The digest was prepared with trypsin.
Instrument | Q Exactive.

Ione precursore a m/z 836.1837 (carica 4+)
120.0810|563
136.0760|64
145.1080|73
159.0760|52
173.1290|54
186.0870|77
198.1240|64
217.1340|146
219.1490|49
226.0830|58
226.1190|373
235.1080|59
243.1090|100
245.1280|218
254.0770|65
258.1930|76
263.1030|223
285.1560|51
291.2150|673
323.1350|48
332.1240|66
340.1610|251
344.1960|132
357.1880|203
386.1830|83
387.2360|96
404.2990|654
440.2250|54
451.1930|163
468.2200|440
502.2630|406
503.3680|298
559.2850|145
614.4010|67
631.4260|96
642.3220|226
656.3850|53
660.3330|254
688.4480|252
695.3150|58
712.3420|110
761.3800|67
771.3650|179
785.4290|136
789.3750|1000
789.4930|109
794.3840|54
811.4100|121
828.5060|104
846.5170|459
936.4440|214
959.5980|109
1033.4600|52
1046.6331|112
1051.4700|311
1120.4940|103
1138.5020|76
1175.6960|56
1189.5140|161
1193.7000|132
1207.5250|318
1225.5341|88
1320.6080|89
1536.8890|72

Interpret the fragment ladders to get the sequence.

Precursor record: m/z 836.1837 | charge 4+ | neutral mass 3340.706 Da.

The y series goes from the C-terminus, and its starting value is water plus a proton (19.018):
y1 291.2150: +272.1972 = K(+144.10)
y2 404.2990: +113.0840 = L/I
y3 503.3680: +99.0690 = V
y4 631.4260: +128.0580 = Q
y5 688.4480: +57.0220 = G
y6 789.4930: +101.0450 = T
y7 846.5170: +57.0240 = G
y8 959.5980: +113.0810 = L/I
y9 1046.6331: +87.0351 = S
y10 1193.7000: +147.0669 = F
y? 1536.8890: +343.1890 = an unassigned stretch
Taking the last y ion from MH+ leaves 1804.82 = an unassigned stretch

Stepping through the b ions from the N-terminus, beginning from a proton (1.007):
b1 258.1930: +257.1857 = L/I with the terminal +144.10
b2 387.2360: +129.0430 = E
b3 502.2630: +115.0270 = D
b4 559.2850: +57.0220 = G
b5 660.3330: +101.0480 = T
b6 789.3750: +129.0420 = E
b7 936.4440: +147.0690 = F
b8 1051.4700: +115.0260 = D
b9 1138.5020: +87.0320 = S
b10 1225.5341: +87.0321 = S

b 1225.5341 plus y 1536.8890 differs from the neutral mass plus two protons by 580.30 = an unassigned stretch

Result: (+144.10)-LEDGTEFDSS{580.30}{343.1890}FSLGTGQVLK(+144.10), incomplete where a mass is shown. L = Leu or Ile.

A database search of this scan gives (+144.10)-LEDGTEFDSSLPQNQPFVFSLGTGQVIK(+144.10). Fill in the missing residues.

580.30 Da is LPQNQ, whose residues add up to 580.297.
343.1890 Da is PFV, whose residues add up to 343.190.
Calculated mass 3340.707 Da; observed 3340.706 Da.

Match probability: 0.99
Explained peaks: 120.08 -> immonium F, 145.11 -> whole tag, 159.08 -> int(GT), 186.09 -> int(GQ), 198.12 -> int(PQ-CO), 217.13 -> int(PF-CO), 226.12 -> int(PQ), 235.11 -> int(FS), 243.11 -> int(QN), 245.13 -> int(PF), 258.19 -> b1+, 263.10 -> int(FD), 285.16 -> int(GQV), 291.22 -> y1+, 340.16 -> int(PQN), 344.20 -> int(PFV), 387.24 -> b2+, 404.30 -> y2+, 468.22 -> int(PQNQ), 502.26 -> b3+, 503.37 -> y3+, 559.29 -> b4+, 614.40 -> y4-NH3+, 631.43 -> y4+, 642.32 -> b5-H2O+, 660.33 -> b5+, 688.45 -> y5+, 712.34 -> int(PQNQPF), 761.38 -> a6+, 771.37 -> b6-H2O+, 789.38 -> b6+, 789.49 -> y6+, 828.51 -> y7-H2O+, 846.52 -> y7+, 936.44 -> b7+, 959.60 -> y8+, 1033.46 -> b8-H2O+, 1046.63 -> y9+, 1051.47 -> b8+, 1120.49 -> b9-H2O+, 1138.50 -> b9+, 1175.70 -> y10-H2O+, 1193.70 -> y10+, 1207.53 -> b10-H2O+, 1225.53 -> b10+, 1320.61 -> b11-H2O+, 1536.89 -> y13+